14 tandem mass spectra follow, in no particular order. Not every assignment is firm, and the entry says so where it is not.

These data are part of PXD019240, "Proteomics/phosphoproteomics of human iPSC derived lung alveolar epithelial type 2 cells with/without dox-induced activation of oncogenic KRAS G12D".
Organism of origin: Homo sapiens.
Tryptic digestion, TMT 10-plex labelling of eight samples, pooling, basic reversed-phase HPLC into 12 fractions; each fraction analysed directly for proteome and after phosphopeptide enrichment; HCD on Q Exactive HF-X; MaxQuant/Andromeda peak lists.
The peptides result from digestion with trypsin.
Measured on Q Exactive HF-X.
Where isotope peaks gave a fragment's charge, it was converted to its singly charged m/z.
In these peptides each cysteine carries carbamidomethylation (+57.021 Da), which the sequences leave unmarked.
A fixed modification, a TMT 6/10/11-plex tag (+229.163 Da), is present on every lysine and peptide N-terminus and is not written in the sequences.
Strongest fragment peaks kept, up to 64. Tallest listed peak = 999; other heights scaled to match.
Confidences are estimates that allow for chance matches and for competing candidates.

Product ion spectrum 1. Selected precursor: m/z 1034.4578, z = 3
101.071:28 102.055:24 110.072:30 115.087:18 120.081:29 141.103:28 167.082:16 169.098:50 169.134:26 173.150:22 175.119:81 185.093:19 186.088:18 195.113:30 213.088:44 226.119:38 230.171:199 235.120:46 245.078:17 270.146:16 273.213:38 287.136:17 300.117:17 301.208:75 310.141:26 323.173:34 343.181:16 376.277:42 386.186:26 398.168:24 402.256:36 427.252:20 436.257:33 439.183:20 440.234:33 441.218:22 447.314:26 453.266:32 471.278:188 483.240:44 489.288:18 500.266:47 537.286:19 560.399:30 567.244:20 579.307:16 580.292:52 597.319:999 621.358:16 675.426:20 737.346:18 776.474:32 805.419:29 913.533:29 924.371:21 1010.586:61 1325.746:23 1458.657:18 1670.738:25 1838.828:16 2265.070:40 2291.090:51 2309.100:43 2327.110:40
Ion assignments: imm E (102.055), int PA-CO (141.103), int PA (169.098), y(1)+ (175.119), int PD-CO (185.093), int PP (195.113), int PD (213.088), intact tag (230.171), a(1)+ (273.213), b(1)+ (301.208), int DPP (310.141), y(3)-NH3+ (386.186), b(2)+ (402.256), b(3)-H3PO4+ (471.278), y(4)-NH3+ (483.240), y(4)+ (500.266), int PAPDAD (567.244), y(5)-NH3+ (580.292), y(5)+ (597.319), b(5)+ (737.346)
Interpretation: ATS[Phospho]PAPDADS[Phospho]CCKEPLADPPPMR (90%)
Error: +0.1 ppm | Intensity explained: 63% | From protein: Keratinocyte differentiation factor 1 (KDF1, Q8NAX2) | Measured neutral mass: 3100.352 Da | Order not fixed by the main ion series: S3-A5, P6-D18, P20-M22

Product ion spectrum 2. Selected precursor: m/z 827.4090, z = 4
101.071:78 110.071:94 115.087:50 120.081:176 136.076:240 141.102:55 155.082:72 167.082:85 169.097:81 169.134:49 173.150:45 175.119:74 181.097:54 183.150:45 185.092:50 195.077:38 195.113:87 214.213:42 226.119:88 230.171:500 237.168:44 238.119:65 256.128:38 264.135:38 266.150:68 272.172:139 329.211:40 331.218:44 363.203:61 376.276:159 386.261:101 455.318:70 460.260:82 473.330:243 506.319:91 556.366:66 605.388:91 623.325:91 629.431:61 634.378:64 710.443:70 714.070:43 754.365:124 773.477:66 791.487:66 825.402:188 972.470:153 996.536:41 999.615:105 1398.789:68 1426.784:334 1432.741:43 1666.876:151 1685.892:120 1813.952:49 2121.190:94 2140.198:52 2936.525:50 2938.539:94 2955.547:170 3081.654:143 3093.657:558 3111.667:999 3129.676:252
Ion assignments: imm F (120.081), imm Y (136.076), y(1)+ (175.119), intact tag (230.171), y(2)+ (272.172), b(1)+ (331.218), b(2)+ (460.260), b(3)+ (623.325), y(3)+ (629.431), b(4)+ (754.365), b(5)+ (825.402), b(6)+ (972.470), y(7)+ (999.615), a(8)+ (1398.789), b(8)+ (1426.784)
Interpretation: TEYMAFPKPFES[Phospho]S[Phospho]SSIGAEKPR (20%); alternatively TEYMAFPKPFES[Phospho]SSS[Phospho]IGAEKPR (20%); alternatively TEYMAFPKPFES[Phospho]SS[Phospho]SIGAEKPR (15%); alternatively TEYMAFPKPFESS[Phospho]S[Phospho]SIGAEKPR (15%)
Measured neutral mass: 3305.607 Da

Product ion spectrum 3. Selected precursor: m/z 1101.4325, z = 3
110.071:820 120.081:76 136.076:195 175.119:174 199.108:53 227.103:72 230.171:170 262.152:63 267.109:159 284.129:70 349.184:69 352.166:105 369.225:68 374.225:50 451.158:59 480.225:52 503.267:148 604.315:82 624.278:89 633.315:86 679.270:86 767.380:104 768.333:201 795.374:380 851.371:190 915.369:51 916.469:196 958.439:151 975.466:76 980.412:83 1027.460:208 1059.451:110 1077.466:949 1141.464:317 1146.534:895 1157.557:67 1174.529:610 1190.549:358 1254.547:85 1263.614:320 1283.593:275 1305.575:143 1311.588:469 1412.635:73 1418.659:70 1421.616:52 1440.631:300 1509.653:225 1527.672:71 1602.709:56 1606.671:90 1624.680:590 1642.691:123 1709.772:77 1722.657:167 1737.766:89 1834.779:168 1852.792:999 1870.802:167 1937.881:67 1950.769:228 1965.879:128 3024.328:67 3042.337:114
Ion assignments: imm H (110.071), imm F (120.081), imm Y (136.076), y(1)+ (175.119), intact tag (230.171), y(2)+ (262.152), y(5)++ (284.129), y(3)+ (349.184), b(2)+ (374.225), y(4)+ (480.225), b(3)+ (503.267), y(6)+ (624.278), a(5)+ (767.380), y(8)+ (768.333), b(5)+ (795.374), y(9)-CH4SO+ (851.371), y(9)+ (915.369), b(6)+ (958.439), y(10)-CH4SO+ (980.412), b(7)-H3PO4+ (1027.460), y(11)-CH4SO+ (1077.466), y(11)+ (1141.464), b(8)-H3PO4+ (1174.529), y(12)-CH4SO+ (1190.549), y(12)+ (1254.547), y(13)-CH4SO+ (1305.575), b(9)-H3PO4+ (1311.588), y(14)-CH4SO+ (1418.659), b(10)-H3PO4+ (1440.631), b(12)-H3PO4+ (1722.657), b(14)-H3PO4+ (1950.769)
Interpretation: GSEEYYS[Phospho]FHES[Phospho]DLDLPEM[Oxidation]GSGSMSSR (99%)
Error: +1.5 ppm | Intensity explained: 55% | From protein: Keratinocyte differentiation factor 1 (KDF1, Q8NAX2) | Measured neutral mass: 3301.276 Da | Order not fixed by the main ion series: G1-S2, E4-Y5, S7-D14, P16-E17, G19-S20

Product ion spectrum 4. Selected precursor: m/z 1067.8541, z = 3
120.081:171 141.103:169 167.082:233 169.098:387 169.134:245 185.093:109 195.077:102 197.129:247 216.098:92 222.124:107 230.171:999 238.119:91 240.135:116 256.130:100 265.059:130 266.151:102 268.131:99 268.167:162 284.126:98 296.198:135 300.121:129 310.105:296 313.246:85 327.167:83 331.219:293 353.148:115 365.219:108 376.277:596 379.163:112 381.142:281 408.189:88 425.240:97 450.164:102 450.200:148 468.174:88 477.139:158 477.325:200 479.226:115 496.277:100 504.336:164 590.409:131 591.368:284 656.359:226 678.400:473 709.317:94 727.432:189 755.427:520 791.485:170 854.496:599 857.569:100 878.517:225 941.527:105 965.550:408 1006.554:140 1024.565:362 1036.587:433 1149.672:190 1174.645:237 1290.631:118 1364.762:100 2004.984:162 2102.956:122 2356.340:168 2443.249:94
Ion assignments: int PA-CO (141.103), int PA (169.098), int SQ (216.098), intact tag (230.171), int PS[Phospho] (265.059), int PAP (266.151), int PDA (284.126), b(1)+ (331.219), y(1)+ (376.277), int PS[Phospho]PD (477.139), y(2)+ (504.336), y(3)+ (591.368), b(4)+ (656.359), y(4)+ (678.400), a(5)+ (727.432), b(5)+ (755.427), y(5)+ (791.485), b(6)+ (854.496), y(6)+ (878.517), b(7)+ (941.527), y(7)+ (965.550), b(8)-H3PO4+ (1024.565), y(8)+ (1036.587), y(9)+ (1149.672), b(10)+ (1290.631), y(11)+ (1364.762)
Interpretation: TPNNVVST[Phospho]PAPS[Phospho]PDASQLASSLSSQK (98%)
Error: -0.1 ppm | Intensity explained: 59% | From protein: LIM domain only protein 7 (LMO7, Q8WWI1) | Measured neutral mass: 3200.540 Da | Order not fixed by the main ion series: P2-N4, T8-A10, P11-A15, S16-Q17

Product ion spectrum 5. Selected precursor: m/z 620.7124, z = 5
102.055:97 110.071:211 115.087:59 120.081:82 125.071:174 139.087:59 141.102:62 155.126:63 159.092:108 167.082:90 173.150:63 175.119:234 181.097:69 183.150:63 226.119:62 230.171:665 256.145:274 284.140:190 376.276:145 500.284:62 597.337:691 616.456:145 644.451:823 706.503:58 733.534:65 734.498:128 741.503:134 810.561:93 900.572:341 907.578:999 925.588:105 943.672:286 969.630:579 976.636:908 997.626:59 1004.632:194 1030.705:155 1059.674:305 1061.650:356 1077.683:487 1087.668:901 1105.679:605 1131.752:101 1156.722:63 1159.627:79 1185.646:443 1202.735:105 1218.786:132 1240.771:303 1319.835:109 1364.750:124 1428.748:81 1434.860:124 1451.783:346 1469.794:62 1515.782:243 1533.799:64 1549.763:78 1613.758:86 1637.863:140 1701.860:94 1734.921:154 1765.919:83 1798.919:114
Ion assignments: imm E (102.055), imm W (159.092), y(1)+ (175.119), intact tag (230.171), y(4)+ (500.284), y(5)+ (597.337), a(2)+ (616.456), b(2)+ (644.451), b(3)+ (741.503), b(5)-H2O+ (907.578), b(5)+ (925.588), b(6)-H2O+ (1004.632), b(7)-H3PO4+ (1105.679), b(7)-H2O+ (1185.646), b(8)-H3PO4+ (1202.735), y(11)-H3PO4+ (1428.748), y(12)-H3PO4+ (1515.782), y(12)-CH4SO+ (1549.763), y(12)+ (1613.758), y(13)-H3PO4+ (1701.860), y(14)-H3PO4+ (1798.919)
Interpretation: GKPPSPT[Phospho]PWSGSNM[Oxidation]KS[Phospho]PPVER (40%); alternatively GKPPS[Phospho]PTPWSGSNM[Oxidation]KS[Phospho]PPVER (35%); alternatively GKPPSPT[Phospho]PWSGS[Phospho]NM[Oxidation]KSPPVER (10%); alternatively GKPPS[Phospho]PTPWSGS[Phospho]NM[Oxidation]KSPPVER (5%)
From protein: Centrosomal protein CCDC61 (CCDC61, Q9Y6R9) | Measured neutral mass: 3098.526 Da

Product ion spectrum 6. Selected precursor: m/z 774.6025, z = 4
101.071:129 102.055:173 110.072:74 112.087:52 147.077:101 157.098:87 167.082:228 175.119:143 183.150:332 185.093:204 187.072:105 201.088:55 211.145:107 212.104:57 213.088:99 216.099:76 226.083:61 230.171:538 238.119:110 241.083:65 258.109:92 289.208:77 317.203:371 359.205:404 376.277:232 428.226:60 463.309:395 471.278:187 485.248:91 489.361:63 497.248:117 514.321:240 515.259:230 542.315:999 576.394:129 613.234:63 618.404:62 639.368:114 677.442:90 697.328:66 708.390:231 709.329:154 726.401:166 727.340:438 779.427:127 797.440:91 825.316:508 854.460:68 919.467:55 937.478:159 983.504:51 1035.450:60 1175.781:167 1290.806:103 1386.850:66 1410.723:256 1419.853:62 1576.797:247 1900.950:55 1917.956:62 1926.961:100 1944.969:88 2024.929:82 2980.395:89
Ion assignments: imm E (102.055), imm R-NH3 (112.087), int PS-CO (157.098), int PS-H2O (167.082), y(1)+ (175.119), int PL-CO (183.150), int PS (185.093), int GE (187.072), int EA (201.088), int PL (211.145), int PD (213.088), int SAG (216.099), intact tag (230.171), int AGE (258.109), a(1)+ (289.208), b(1)+ (317.203), y(3)+ (359.205), y(4)-H3PO4+ (428.226), b(3)+ (471.278), a(4)+ (514.321), y(5)-H3PO4+ (515.259), b(4)+ (542.315), y(5)+ (613.234), b(5)+ (639.368), b(6)-H2O+ (708.390), b(6)+ (726.401), y(7)-H3PO4+ (727.340), b(7)-H2O+ (779.427), b(7)+ (797.440), y(7)+ (825.316), b(8)+ (854.460), y(9)-H3PO4+ (937.478), b(9)+ (983.504), y(9)+ (1035.450), b(13)+ (1410.723), b(15)-H3PO4+ (1576.797)
Interpretation: SPGAPSAGEAEARPS[Phospho]PSTTPLPDSS[Phospho]PSR (55%); alternatively SPGAPSAGEAEARPSPSTT[Phospho]PLPDSS[Phospho]PSR (25%); alternatively SPGAPSAGEAEARPSPS[Phospho]TTPLPDSS[Phospho]PSR (5%)
From protein: NHS-like protein 1 (NHSL1, Q5SYE7) | Measured neutral mass: 3094.381 Da

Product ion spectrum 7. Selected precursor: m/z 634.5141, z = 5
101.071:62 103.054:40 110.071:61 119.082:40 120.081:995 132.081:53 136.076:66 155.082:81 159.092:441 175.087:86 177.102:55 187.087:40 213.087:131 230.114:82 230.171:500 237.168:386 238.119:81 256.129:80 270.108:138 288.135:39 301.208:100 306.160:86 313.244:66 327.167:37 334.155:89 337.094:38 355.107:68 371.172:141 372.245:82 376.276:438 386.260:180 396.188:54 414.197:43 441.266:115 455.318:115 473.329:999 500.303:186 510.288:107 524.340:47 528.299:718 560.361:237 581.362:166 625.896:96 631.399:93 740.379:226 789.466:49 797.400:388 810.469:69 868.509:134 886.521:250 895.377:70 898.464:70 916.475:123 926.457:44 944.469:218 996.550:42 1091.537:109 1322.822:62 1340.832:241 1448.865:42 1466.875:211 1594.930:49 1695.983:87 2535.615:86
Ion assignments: imm Q (101.071), imm F (120.081), int PG (155.082), imm W (159.092), int PD (213.087), int TQ (230.114), intact tag (230.171), y(2)++ (237.168), int PGT-H2O (238.119), int PGT (256.129), int PDG (270.108), int WT (288.135), b(1)+ (301.208), int FW-CO (306.160), int PGTA (327.167), int FW (334.155), b(2)+ (372.245), y(1)+ (376.276), int PGTAS (414.197), b(3)-H2O+ (441.266), y(2)-H2O+ (455.318), y(2)+ (473.329), b(4)-H3PO4+ (528.299), y(3)+ (560.361), y(4)+ (631.399), b(6)-H3PO4+ (740.379), y(6)+ (789.466), b(7)-H3PO4+ (797.400), y(7)-H2O+ (868.509), y(7)+ (886.521), b(7)+ (895.377), b(8)-H3PO4+ (944.469), b(9)-H3PO4+ (1091.537), y(9)-H2O+ (1322.822), y(9)+ (1340.832), y(11)-H3PO4+ (1466.875), y(12)-H3PO4+ (1594.930), y(13)-H3PO4+ (1695.983)
Interpretation: AASS[Phospho]PDGFFWTQGS[Phospho]PKPGTASPK (55%); alternatively AAS[Phospho]SPDGFFWTQGS[Phospho]PKPGTASPK (45%)
From protein: Inactive tyrosine-protein kinase PRAG1 (PRAG1, Q86YV5) | Measured neutral mass: 3167.534 Da

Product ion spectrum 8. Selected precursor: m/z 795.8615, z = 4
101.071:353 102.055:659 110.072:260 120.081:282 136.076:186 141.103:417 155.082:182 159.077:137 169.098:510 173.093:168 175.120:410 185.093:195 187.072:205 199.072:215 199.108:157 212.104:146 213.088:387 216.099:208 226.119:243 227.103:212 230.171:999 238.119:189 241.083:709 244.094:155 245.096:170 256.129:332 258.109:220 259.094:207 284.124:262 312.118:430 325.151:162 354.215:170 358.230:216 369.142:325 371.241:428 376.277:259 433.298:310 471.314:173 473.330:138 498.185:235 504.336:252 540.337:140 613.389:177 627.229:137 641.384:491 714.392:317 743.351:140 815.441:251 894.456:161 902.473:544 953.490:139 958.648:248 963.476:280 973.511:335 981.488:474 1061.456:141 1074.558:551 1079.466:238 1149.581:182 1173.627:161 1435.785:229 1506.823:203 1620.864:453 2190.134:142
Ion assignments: imm Q (101.071), y(1)+ (175.120), intact tag (230.171), int PAS-H2O (238.119), int PAS (256.129), y(3)-NH3+ (354.215), b(1)+ (358.230), y(3)+ (371.241), b(2)+ (471.314), b(3)-H3PO4+ (540.337), b(4)-H3PO4+ (641.384), y(6)+ (714.392), y(7)+ (815.441), y(8)+ (902.473), y(9)+ (973.511), y(10)+ (1074.558), y(11)+ (1173.627)
Interpretation: QLS[Phospho]TSSDS[Phospho]PAPASSSSQVTASTSQQPVR (35%); alternatively QLS[Phospho]TS[Phospho]SDSPAPASSSSQVTASTSQQPVR (15%); alternatively QLS[Phospho]TSS[Phospho]DSPAPASSSSQVTASTSQQPVR (15%)
Measured neutral mass: 3179.417 Da

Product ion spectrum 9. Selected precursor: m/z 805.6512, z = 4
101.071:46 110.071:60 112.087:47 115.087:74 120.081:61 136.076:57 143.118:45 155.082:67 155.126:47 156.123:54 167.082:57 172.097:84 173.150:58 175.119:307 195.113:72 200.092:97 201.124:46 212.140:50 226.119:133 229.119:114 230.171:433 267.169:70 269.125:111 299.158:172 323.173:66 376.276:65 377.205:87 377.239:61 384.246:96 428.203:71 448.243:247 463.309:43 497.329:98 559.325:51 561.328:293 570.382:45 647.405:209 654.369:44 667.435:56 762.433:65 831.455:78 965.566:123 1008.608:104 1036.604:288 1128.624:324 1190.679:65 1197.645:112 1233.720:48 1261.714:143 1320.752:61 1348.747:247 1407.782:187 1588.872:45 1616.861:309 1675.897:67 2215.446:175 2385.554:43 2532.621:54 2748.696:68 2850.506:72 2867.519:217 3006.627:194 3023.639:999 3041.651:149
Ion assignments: imm R-NH3 (112.087), imm F (120.081), y(1)+ (175.119), int APG (226.119), intact tag (230.171), int PGN (269.125), b(1)+ (377.239), y(3)+ (647.405), y(4)+ (762.433), y(5)-H3PO4+ (831.455), b(4)+ (965.566), a(5)+ (1008.608), b(5)+ (1036.604), y(8)-H3PO4+ (1128.624), b(7)+ (1190.679), a(8)+ (1233.720), b(8)+ (1261.714), a(9)+ (1320.752), b(9)+ (1348.747), a(12)+ (1588.872), b(12)+ (1616.861)
Interpretation: FACKAPGASPGNPLS[Phospho]PSLS[Phospho]DKDR (90%); alternatively FACKAPGASPGNPLS[Phospho]PS[Phospho]LSDKDR (10%)
Error: -1.5 ppm | Intensity explained: 40% | From protein: Retinoic acid-induced protein 1 (RAI1, Q7Z5J4) | Measured neutral mass: 3218.576 Da | Order not fixed by the main ion series: A2-K4, P6-G7, P10-N12, P13-S19, K21-D22

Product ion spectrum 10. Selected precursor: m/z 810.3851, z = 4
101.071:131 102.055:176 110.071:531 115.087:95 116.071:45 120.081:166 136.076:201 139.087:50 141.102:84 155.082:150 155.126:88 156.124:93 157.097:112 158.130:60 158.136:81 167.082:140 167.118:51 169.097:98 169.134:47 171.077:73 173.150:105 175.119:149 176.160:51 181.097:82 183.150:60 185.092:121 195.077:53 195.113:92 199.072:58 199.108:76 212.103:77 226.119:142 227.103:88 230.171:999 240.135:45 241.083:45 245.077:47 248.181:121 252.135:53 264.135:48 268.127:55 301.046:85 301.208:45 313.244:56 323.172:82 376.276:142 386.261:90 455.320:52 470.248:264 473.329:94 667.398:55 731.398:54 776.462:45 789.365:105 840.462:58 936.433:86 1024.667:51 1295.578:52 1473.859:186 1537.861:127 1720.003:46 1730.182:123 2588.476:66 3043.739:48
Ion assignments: imm H (110.071), imm F (120.081), y(1)+ (175.119), intact tag (230.171), b(1)+ (301.208), y(4)+ (470.248), a(3)+ (473.329), b(5)-H3PO4+ (731.398), y(7)+ (789.365), y(8)+ (936.433), y(12)+ (1295.578)
Interpretation: ALSM[Oxidation]T[Phospho]HGSVKS[Phospho]PISNGTFGFDGHTR (25%); alternatively ALS[Phospho]M[Oxidation]THGSVKS[Phospho]PISNGTFGFDGHTR (25%); alternatively ALSM[Oxidation]T[Phospho]HGS[Phospho]VKSPISNGTFGFDGHTR (10%); alternatively ALS[Phospho]M[Oxidation]THGS[Phospho]VKSPISNGTFGFDGHTR (10%)
Measured neutral mass: 3237.511 Da

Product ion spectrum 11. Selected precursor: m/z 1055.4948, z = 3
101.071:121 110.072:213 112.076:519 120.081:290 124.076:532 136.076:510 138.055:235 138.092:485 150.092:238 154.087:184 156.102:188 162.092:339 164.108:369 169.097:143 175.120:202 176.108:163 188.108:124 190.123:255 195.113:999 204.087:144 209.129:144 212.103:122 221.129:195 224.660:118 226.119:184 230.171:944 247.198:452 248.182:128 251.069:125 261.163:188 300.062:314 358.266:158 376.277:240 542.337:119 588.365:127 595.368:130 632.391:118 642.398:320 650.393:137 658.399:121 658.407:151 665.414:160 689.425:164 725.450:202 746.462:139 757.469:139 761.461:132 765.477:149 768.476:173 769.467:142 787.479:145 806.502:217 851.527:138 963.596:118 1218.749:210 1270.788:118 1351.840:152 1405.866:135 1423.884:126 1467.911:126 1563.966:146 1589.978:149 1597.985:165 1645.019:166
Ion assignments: -
Interpretation: not identified
Measured neutral mass: 3163.463 Da

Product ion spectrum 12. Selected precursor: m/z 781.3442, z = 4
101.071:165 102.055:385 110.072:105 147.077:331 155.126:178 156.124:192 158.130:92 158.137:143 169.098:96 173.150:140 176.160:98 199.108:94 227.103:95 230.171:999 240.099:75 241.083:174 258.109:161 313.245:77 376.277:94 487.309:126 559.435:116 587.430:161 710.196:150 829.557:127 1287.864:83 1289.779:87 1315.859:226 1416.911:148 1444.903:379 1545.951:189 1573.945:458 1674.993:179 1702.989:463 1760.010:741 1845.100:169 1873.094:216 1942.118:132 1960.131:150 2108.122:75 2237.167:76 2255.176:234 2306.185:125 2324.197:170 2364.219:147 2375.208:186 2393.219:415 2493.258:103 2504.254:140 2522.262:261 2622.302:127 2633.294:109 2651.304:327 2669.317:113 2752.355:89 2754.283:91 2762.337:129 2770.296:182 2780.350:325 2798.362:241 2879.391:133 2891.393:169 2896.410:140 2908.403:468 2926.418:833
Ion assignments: -
Interpretation: unknown
Measured neutral mass: 3121.348 Da

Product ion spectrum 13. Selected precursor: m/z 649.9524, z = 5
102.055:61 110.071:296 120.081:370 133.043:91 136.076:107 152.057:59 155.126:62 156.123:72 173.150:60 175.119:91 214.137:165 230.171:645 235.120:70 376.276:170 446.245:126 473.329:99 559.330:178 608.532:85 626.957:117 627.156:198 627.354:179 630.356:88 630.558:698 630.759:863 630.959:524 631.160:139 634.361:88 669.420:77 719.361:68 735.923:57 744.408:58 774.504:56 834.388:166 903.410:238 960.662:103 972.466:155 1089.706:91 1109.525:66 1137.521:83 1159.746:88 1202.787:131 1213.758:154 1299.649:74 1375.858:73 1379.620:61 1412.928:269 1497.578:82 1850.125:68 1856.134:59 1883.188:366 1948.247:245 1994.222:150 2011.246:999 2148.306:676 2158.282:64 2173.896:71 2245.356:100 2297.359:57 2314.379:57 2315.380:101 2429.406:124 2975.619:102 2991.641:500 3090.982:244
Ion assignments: imm E (102.055), imm H (110.071), imm C(cam) (133.043), intact tag (230.171), y(1)+ (376.276), b(2)+ (446.245), b(3)+ (559.330), precursor-H3PO4^5 (630.356), b(4)+ (719.361), b(5)+ (834.388), b(6)-H3PO4+ (903.410), y(4)+ (960.662), y(5)+ (1089.706), b(8)-H3PO4+ (1137.521), y(6)+ (1202.787), b(10)-H3PO4+ (1379.620), y(8)+ (1412.928), y(12)+ (1883.188), y(13)-NH3+ (1994.222), y(13)+ (2011.246), y(14)+ (2148.306), y(15)+ (2245.356), y(16)-H3PO4+ (2314.379), y(16)-H3PO4+ M+1 (2315.380), y(17)-H3PO4+ (2429.406)
Interpretation: ESLCDS[Phospho]PHQNLSRPLLENKLK (98%)
Error: +0.3 ppm | Intensity explained: 46% | From protein: U2 snRNP-associated SURP motif-containing protein (U2SURP, O15042) | Measured neutral mass: 3244.726 Da | Order not fixed by the main ion series: E1-S2, N10-R13, P14-L15, N18-L20

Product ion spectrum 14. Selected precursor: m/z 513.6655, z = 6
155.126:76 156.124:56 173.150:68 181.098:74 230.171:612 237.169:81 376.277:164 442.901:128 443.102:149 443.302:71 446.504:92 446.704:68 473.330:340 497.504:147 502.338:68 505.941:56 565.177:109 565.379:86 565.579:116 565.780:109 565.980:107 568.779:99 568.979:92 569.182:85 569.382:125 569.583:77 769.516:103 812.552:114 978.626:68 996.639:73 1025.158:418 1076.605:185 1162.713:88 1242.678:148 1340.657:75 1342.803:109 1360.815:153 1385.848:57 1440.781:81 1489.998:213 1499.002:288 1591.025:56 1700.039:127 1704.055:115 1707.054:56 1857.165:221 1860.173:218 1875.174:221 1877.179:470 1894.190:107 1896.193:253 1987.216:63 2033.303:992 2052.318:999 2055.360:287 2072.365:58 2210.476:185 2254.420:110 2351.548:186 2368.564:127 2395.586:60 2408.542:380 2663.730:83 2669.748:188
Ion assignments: -
Interpretation: no reliable match
Measured neutral mass: 3075.949 Da